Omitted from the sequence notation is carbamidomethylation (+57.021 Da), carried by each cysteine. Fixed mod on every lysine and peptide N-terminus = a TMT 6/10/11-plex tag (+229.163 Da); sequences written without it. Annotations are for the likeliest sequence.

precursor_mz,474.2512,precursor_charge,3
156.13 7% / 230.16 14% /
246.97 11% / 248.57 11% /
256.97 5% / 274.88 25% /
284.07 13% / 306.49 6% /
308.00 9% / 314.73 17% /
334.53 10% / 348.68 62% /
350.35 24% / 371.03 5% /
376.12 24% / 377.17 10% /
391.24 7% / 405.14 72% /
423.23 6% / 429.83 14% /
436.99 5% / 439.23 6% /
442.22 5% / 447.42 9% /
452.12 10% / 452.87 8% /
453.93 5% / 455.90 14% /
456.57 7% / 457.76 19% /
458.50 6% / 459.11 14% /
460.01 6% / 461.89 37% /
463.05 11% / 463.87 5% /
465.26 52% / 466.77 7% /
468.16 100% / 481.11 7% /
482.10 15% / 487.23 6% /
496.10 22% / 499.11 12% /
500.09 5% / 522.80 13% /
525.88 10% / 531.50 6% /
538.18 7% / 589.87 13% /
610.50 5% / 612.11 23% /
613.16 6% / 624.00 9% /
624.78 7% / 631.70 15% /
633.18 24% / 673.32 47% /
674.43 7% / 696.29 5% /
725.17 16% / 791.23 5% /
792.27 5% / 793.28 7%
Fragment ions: y3+ +QSH (371.03) | y4+ +Q (499.11) | y5+ +L (612.11) | y5++ (306.49) | y6+ +L (725.17) | b2+ +EH (496.10) | b2++ (248.57) | b3++ +A (284.07) | b4+ +E (696.29) | b4++ (348.68) | b5++ +L (405.14) | b6++ +L (461.89) | b7++ +Q (525.88) | b8++ +Q (589.87) | b9++ +S (633.18) | y4-H2O+ (481.11) | y4-NH3+ (482.10) | y4+ iso1 (500.09) | y5+ iso1 (613.16)
Match: EHAELLQQSH (confidence 99%)
Modified residues: only the fixed ones
Precursor mass error: +0.6 ppm
Explained intensity: 37%
Bond coverage: 8 of 9
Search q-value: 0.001
Species: Mus musculus
Peptide ends: one end was not made by the enzyme

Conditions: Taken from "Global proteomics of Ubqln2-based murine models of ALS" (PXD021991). Species in the dataset: Homo sapiens and Mus musculus. Recorded for this sample: material: hippocampus; tmt channels: Ubqln2 knockout and wild type littermates mixed; method: TMT10-plex SPS-MS3, Orbitrap Fusion; fraction: 7. The proteins had been digested by trypsin. Fragmentation technique: CID. Fragment masses are of low resolution, good to about 0.5 m/z.